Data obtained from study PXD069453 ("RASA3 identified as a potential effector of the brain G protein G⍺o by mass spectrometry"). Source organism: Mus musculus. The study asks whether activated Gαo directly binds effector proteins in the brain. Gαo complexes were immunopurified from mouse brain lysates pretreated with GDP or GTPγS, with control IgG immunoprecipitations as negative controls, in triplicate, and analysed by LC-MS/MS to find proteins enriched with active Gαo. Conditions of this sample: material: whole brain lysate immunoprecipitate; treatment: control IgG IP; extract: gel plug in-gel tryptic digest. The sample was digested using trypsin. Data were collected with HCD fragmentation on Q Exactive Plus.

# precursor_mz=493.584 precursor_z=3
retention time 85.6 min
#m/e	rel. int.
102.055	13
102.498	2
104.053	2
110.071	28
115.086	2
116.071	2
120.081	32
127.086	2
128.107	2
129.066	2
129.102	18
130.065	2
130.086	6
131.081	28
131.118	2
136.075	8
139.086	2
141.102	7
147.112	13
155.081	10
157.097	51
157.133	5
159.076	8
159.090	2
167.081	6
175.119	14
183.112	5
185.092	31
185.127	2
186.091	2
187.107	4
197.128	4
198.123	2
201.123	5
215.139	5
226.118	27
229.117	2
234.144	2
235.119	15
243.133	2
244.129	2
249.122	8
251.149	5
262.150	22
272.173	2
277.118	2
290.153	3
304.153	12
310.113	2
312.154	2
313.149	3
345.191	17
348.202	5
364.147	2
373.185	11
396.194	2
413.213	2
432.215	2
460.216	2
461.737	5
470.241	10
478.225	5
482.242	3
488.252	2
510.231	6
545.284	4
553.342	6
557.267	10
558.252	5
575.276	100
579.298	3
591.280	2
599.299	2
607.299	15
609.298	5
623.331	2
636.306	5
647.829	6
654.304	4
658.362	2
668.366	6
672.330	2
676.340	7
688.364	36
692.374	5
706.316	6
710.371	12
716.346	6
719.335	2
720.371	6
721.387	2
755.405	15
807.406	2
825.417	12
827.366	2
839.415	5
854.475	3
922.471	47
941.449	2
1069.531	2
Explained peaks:
y1: 175.119
y2: 262.150
y4: 478.225
y5: 575.276
y6: 688.364
y7: 825.417
y7^2: 413.213
y8: 922.471
y8^2: 461.737
y9: 1069.531
y11^2: 599.299
y12^2: 647.829
b2: 185.092
b6: 557.267
b8^2: 396.194
b12^2: 609.298
y3-18: 373.185
y4-18: 460.216
y5-17: 558.252
y7-18: 807.406
b2-18: 167.081
b7-18: 636.306
a2: 157.097
internal PG-28: 127.086
internal GA: 129.066
internal PG: 155.081
internal PGA: 226.118
internal PH: 235.119
internal HL: 251.149
internal SPGA: 313.149
internal PHL: 348.202
internal PGAFP: 470.241
internal PGAFPH: 607.299
imm E: 102.055
imm H: 110.071
imm F: 120.081
First choice: PSPGAFPHLPSESR, 99%
Calculated monoisotopic mass: 1477.7314 Da
Explained intensity: 64%
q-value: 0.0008
Protein: Rho GTPase-activating protein 23 (Arhgap23, Q69ZH9)
Protein positions: 252-265